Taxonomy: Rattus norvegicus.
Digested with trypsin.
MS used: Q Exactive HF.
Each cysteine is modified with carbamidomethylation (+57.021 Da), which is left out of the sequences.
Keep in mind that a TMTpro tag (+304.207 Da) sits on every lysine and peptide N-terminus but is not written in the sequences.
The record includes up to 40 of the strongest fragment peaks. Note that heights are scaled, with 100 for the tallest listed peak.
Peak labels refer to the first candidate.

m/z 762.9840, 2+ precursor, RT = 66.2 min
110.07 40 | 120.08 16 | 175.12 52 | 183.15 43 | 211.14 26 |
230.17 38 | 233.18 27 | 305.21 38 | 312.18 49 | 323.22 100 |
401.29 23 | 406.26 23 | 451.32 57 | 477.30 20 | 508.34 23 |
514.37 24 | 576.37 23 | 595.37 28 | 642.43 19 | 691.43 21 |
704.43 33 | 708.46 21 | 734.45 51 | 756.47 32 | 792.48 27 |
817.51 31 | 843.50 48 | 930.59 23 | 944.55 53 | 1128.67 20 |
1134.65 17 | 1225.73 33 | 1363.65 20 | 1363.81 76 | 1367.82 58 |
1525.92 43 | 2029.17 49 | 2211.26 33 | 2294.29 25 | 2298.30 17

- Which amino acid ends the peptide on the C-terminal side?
  Lysine (K).

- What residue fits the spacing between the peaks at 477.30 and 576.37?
  The peaks are 99.07 apart, matching valine (V) with residue mass 99.07.

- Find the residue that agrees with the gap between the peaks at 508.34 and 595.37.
  The interval measures 87.03 and matches serine (S), residue mass 87.03.

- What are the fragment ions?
  451.32 (y1) | 508.34 (y2) | 595.37 (y3) | 708.46 (y4) | 406.26 (b1) | 477.30 (b2) | 576.37 (b3) | 704.43 (b4) | 817.51 (b5) | 930.59 (b6) | 691.43 (y4-NH3) | 305.21 (tag ion)

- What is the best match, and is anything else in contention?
  TAVQLLSGK
Assignment confidence: high

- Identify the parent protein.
  Treacher Collins Franceschetti syndrome 1, homolog (Predicted), isoform CRA_a (Tcof1_predicted, A6IXE0), residues 144 to 152 (other genes whose proteins hold it: 1).

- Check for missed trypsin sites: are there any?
  There are none.